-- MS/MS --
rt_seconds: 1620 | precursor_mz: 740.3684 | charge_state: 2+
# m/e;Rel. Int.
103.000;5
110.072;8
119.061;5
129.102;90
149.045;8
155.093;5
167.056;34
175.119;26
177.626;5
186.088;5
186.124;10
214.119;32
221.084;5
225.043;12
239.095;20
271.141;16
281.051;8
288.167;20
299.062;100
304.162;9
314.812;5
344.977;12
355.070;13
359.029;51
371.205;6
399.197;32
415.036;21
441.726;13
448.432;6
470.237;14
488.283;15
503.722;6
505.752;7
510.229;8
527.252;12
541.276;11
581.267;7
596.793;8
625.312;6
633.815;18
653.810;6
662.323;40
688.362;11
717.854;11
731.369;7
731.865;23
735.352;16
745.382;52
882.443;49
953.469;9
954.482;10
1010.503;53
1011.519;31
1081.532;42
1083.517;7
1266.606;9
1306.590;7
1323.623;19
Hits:
#1 (+57.02)-VGGQAGAHGAEALER [more likely than not, 80%]
Neutral mass: 1478.722 Da
Marked peaks:
mz,ion
110.072,H immonium
129.102,a1
175.119,y1
186.088,internal GQ
186.124,a2
214.119,b2
271.141,b3
304.162,y2
371.205,a4
399.197,b4
441.726,y8^2
470.237,b5
488.283,y4
505.752,y10^2
510.229,b6-NH3
527.252,b6
541.276,y11^2
581.267,b7-NH3
596.793,y12-NH3^2
633.815,y13^2
653.810,y14-NH3^2
662.323,y14^2
688.362,y6
731.369,precursor-H2O^2
731.865,precursor-NH3^2
735.352,b8
745.382,y7
882.443,y8
953.469,y9
1010.503,y10
1081.532,y11
1266.606,y13
1306.590,y14-NH3
1323.623,y14

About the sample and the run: organism=Sus scrofa domesticus. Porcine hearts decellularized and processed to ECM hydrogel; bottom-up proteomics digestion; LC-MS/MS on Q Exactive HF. Proteins were proteolysed with trypsin. MS/MS on Q Exactive HF, fragmentation by HCD.